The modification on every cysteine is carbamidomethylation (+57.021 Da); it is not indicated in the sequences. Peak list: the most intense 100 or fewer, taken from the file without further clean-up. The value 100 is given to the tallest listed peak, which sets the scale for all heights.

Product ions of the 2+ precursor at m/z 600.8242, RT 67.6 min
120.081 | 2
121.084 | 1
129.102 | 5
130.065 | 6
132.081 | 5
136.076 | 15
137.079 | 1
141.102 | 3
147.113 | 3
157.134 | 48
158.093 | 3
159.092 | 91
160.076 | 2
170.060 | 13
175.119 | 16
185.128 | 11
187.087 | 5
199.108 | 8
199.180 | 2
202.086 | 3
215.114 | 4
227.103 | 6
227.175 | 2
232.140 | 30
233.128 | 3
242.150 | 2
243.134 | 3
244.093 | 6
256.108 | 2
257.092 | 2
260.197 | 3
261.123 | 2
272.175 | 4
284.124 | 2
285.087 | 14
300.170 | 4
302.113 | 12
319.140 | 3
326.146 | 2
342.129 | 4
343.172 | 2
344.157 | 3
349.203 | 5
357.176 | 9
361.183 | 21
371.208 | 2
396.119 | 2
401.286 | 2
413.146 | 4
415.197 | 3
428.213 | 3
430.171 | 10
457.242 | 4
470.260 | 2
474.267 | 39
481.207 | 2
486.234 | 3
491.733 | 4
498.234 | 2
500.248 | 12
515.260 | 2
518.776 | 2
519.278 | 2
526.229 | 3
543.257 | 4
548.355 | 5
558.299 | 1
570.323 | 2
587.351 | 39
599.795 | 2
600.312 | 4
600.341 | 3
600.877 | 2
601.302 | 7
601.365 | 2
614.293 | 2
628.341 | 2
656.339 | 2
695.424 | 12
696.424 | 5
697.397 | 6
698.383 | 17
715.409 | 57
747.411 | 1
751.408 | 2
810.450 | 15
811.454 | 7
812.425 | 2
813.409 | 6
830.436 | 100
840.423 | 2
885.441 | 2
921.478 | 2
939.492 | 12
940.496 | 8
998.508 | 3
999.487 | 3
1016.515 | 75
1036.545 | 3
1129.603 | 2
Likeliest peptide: ALWDQLLEGR
P(correct): 99%
Mods: none
Mass error: +3.3 ppm
Explained intensity: 74%
Backbone bonds with an ion: 9 of 9
Protein: Protein AATF (AATF, Q9NY61)
Position in protein: 232-241
Annotation: 830.436 y7, 159.092 immonium W, 1016.515 y8, 715.409 y6, 157.134 a2, 587.351 y5, 474.267 y4, 232.140 y2, 361.183 y3, 698.383 y6-NH3, 175.119 y1, 500.248 y8-NH3++, 302.113 internal WD, 185.128 b2, 430.171 internal WDQ, 357.176 internal DQL, 813.409 y7-NH3, 244.093 internal DQ, 697.397 y6-H2O, 349.203 y6-H2O++, 543.257 internal LWDQ, 300.170 internal LW, 215.114 y2-NH3, 457.242 y4-NH3, 272.175 internal LW-CO, 158.093 y1-NH3, 344.157 y3-NH3, 415.197 internal LWD, 243.134 internal LE, 999.487 y8-NH3, 998.508 y8-H2O, 486.234 b4, 227.175 internal LL, 371.208 b3, 470.260 internal DQLL, 242.150 internal QL, 812.425 y7-H2O, 343.172 y3-H2O, 1129.603 y9, 199.180 internal LL-CO, 614.293 b5, 570.323 y5-NH3

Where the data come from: Sample source (organism): Homo sapiens. Recorded for this sample: clinical group: histologically normal; time: adult; material: CD4+ T cells; extract: basic reversed-phase peptide fractionation; method: basic reversed-phase fractionation, LTQ Orbitrap Elite; fraction: 16. Fragmentation was done with HCD.